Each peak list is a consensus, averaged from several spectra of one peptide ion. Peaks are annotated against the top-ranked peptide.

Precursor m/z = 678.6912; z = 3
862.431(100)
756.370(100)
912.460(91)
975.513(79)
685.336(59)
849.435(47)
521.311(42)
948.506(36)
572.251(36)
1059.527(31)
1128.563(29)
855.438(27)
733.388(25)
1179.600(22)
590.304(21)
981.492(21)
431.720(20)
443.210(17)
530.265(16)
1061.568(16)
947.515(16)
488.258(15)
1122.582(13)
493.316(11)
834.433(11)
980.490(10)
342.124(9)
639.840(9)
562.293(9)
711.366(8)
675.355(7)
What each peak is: 443.210 is y3+ +MHR, 572.251 is y4+ +E, 685.336 is y5+ +L, 756.370 is y6+ +A, 855.438 is y7+ +V, 912.460 is y8+ +G, 1059.527 is y9+ +F, 530.265 is y9++, 521.311 is b5+, 733.388 is b7+ +PD, 862.431 is b8+ +E, 431.720 is b8++, 975.513 is b9+ +L, 488.258 is b9++, 1122.582 is b10+ +F, 1179.600 is b11+ +G, 590.304 is b11++, 639.840 is b12++ +V, 675.355 is b13++ +A, 493.316 is a5+, 834.433 is a8+, 947.515 is a9+, 342.124 is int(PDE)
Sequences that fit: {"RPPAVPDELFGVALEMHR": "firm, 99%"}
Mods: none; Elemental formula: C91H144N26O25S; Order not fixed by the main ion series: R1-V5, P6-D7, M16-R18

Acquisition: Sample: Zea mays. Fragmentation by CID.